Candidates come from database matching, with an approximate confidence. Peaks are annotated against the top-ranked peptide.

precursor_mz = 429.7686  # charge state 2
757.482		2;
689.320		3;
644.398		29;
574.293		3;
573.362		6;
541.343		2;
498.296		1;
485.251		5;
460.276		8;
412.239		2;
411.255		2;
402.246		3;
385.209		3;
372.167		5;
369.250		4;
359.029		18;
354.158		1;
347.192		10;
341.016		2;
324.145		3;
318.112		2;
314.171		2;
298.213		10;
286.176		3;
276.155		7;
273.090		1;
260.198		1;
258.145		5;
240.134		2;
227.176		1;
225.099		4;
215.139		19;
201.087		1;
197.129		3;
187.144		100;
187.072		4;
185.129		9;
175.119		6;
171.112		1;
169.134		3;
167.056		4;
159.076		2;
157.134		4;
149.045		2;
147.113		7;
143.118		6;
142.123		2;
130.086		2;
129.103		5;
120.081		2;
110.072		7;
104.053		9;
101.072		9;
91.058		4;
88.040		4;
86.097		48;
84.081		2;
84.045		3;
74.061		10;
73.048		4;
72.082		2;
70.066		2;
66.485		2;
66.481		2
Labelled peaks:
m/z 147.113: y1+ +K
m/z 276.155: y2+ +E
m/z 347.192: y3+ +A
m/z 460.276: y4+ +L
m/z 573.362: y5+ +L
m/z 644.398: y6+ +A
m/z 757.482: y7+ +L
m/z 215.139: b2+ +TL
m/z 286.176: b3+ +A
m/z 129.103: y1-H2O+
m/z 130.086: y1-NH3+
m/z 258.145: y2-H2O+
m/z 197.129: b2-H2O+
m/z 74.061: a1+
m/z 187.144: a2+
m/z 157.134: int LA-CO
m/z 185.129: int LA
m/z 201.087: int AE
m/z 227.176: int LL
m/z 298.213: int LAL
m/z 314.171: int LAE
m/z 369.250: int ALLA
m/z 84.045: imm(E-H2O)
m/z 84.081: imm(K-NH3)
m/z 86.097: imm(L/I)
Best match: TLALLAEK, probability 0.99
Mods: none
Chemical formula: C39H71N9O12
Calculated mass: 857.5222 Da
Error: +0.5 ppm
Explained intensity: 69%
Cleavages seen: 7 of 7
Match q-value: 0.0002
Protein match: Nitrite/sulfite reductase, hemoprotein beta-component, ferrodoxin domain protein (Pden_0655, A1AZS3)
Location: 70-77
Precursor neutral mass: 857.523 Da
Order not fixed by the main ion series: none
Probably co-isolated: HSFLLDGDNIR (3+), giving y1+ 175.119, b2+ 225.099, b3+ 372.167, y3+ 402.246, b4+ 485.251, y5+ 574.293, y6+ 689.320

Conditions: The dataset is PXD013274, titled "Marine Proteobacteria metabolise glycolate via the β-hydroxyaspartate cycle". The material is from Paracoccus denitrificans PD1222. Sample conditions: strain: PD1222; material: cells; time: mid-exponential phase; extract: SDS lysate, tryptic peptides (SP3). The peptides result from digestion with trypsin. The measurements were made on Q Exactive.